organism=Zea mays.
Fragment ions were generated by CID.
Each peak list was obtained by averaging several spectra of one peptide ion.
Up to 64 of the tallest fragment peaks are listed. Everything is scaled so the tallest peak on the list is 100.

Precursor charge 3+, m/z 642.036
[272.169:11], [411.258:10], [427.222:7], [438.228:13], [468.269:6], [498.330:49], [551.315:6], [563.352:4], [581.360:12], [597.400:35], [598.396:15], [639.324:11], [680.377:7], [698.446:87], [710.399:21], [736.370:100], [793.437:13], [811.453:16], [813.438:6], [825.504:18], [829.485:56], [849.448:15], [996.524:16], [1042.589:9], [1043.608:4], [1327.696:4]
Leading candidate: PLSLGLETAGGVMTVLIPR - near certain, 99%
Theoretical neutral mass: 1923.0863 Da
Cleavages seen: 12 of 18
Protein: Heat shock 70 kDa protein (HSP70, P11143)
Taxon: Zea mays
Order taken from the database: P1-L4, P18-R19
Assignments:
mz,ion
698.446,y6
829.485,y7
498.330,y4
597.400,y5
710.399,b7
996.524,b11
811.453,b8
598.396,y5 13C
793.437,b8-H2O
581.360,b6
272.169,y2
411.258,b4
1042.589,y10
468.269,b5
1327.696,b14
1043.608,y10 13C
563.352,b6-H2O